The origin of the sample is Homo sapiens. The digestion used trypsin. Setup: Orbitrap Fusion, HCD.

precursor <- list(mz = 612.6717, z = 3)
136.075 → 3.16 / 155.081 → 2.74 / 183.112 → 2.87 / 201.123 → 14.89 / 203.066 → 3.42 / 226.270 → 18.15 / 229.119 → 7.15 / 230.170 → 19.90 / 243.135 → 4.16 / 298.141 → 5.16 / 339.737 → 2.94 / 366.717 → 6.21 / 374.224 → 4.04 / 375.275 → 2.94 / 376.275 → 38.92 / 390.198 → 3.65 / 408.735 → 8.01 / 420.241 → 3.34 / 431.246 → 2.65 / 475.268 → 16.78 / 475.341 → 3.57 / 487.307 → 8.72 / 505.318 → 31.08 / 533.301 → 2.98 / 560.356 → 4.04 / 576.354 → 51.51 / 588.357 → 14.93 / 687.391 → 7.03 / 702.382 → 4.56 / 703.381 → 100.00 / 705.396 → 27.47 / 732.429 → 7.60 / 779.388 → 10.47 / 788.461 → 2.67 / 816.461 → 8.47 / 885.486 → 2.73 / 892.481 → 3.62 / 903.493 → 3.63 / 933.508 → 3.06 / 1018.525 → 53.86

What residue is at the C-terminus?
Residue: lysine (K).

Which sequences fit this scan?
[+229.1629]-GSTLDLSDLEAEK[+229.1629], probability 99%

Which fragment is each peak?
y1 (376.275) | y2 (505.318) | y3 (576.354) | y4 (705.396) | y6 (933.508) | b2 (374.224) | b3 (475.268) | b4 (588.357) | b5 (703.381) | b6 (816.461) | b7 (903.493) | b8 (1018.525) | y2-H2O (487.307) | y4-H2O (687.391) | b7-H2O (885.486) | a4 (560.356) | internal-LS-H2O (183.112) | internal-LS (201.123) | internal-SD (203.066) | internal-LD (229.119) | internal-LE (243.135) | tag ion (230.170)

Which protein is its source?
Stearoyl-CoA desaturase (SCD, O00767), residues 197 to 209.

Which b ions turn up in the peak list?
b2, b3, b4, b5, b6, b7 and b8.